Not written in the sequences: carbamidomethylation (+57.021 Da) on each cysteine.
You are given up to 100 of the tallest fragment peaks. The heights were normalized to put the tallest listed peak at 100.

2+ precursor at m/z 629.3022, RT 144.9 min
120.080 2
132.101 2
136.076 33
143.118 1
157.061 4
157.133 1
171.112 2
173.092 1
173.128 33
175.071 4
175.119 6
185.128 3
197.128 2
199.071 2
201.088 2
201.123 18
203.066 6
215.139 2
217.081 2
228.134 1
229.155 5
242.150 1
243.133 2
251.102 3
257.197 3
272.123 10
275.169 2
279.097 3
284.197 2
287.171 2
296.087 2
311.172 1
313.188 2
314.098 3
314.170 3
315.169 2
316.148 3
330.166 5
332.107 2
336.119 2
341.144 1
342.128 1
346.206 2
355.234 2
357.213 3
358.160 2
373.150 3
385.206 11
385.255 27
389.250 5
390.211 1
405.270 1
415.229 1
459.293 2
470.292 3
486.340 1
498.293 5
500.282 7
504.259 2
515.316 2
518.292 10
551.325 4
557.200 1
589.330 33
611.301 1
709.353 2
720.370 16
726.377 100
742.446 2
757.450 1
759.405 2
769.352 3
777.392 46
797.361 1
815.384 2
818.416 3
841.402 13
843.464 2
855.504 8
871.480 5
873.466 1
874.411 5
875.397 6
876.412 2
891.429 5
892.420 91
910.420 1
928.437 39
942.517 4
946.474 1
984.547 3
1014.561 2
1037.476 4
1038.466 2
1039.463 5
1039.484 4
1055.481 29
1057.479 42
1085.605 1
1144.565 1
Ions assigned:
175.119 y1 +R
385.255 y3 +PL
500.282 y4 +D
315.169 y5^2 +E
726.377 y6 +P
841.402 y7 +D
928.437 y8 +S
1057.479 y9 +E
201.123 b2 +SL
330.166 b3 +E
709.353 y6-NH3
910.420 y8-H2O
1039.463 y9-H2O
173.128 a2
314.098 int. ESD-H2O
332.107 int. ESD
342.128 int. DPE
Sequence: SLESDPEDPLR
Conf.: high, 99%
Mods: none | Formula: C52H84N14O22 | Calculated mass: 1256.5885 Da | Bonds covered: 8 of 10 | Measured neutral mass: 1256.590 Da

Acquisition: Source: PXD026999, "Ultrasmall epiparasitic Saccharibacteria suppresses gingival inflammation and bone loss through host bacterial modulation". The sample under study is from Schaalia odontolytica. Sample conditions: material: cell wall; medium: brain heart infusion (BHI) broth; time: 24 h growth; extract: mutanolysin-released cell wall proteins. Digestion enzyme: trypsin. Acquisition instrument: Orbitrap Fusion.